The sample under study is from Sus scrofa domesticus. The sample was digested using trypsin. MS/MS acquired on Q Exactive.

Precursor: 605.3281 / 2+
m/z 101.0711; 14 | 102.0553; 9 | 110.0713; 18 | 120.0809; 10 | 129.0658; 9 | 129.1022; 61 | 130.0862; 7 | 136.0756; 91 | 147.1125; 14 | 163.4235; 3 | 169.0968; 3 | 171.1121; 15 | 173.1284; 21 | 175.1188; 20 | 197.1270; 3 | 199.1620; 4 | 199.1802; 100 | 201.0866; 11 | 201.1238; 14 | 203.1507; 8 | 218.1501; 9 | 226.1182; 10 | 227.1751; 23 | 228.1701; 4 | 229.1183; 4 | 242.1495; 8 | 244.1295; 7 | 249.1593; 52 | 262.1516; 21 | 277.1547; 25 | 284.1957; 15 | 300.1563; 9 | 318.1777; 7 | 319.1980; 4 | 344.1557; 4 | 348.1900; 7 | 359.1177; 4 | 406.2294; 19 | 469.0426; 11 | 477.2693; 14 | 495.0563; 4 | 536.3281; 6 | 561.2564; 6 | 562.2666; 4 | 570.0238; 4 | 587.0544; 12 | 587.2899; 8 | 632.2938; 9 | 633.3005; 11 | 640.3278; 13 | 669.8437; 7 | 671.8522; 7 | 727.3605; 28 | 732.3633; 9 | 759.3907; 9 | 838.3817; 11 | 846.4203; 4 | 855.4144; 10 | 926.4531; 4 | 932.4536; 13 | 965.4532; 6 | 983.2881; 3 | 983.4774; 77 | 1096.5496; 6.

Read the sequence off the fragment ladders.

The 2+ precursor at m/z 605.3281 corresponds to a neutral mass of 1208.642 Da.

Here is the y series, read from the C-terminus and starting from water plus a proton (19.018):
y1 147.1125: +128.0947 = K
y2 218.1501: +71.0376 = A
y3 319.1980: +101.0479 = T
y4 406.2294: +87.0314 = S
y5 477.2693: +71.0399 = A
y6 640.3278: +163.0585 = Y
y7 727.3605: +87.0327 = S
y8 855.4144: +128.0539 = Q
y9 926.4531: +71.0387 = A
y10 983.4774: +57.0243 = G
y11 1096.5496: +113.0722 = L/I
Step from the final y ion to the whole peptide (MH+): 113.10 = L/I

b series read N-terminus first; origin at a proton (1.007):
b2 227.1751: +226.1678 = tentatively L/I + L/I
b3 284.1957: +57.0206 = G

IIGAQSYASTAK matches; calculated mass 1208.640 Da. The masses do not tell L from I, so that choice is not read from the ladders.

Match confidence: 0.99
Peak identities:
101.0711 Imm-Q
129.0658 int. GA
129.1022 y1-H2O
130.0862 y1-NH3
136.0756 Imm-Y
147.1125 y1
171.1121 int. IG
199.1802 a2
201.1238 y2-NH3
218.1501 y2
227.1751 b2
242.1495 int. IGA
284.1957 b3
319.1980 y3
344.1557 int. GAQS
406.2294 y4
477.2693 y5
640.3278 y6
727.3605 y7
838.3817 y8-NH3
855.4144 y8
926.4531 y9
983.4774 y10
1096.5496 y11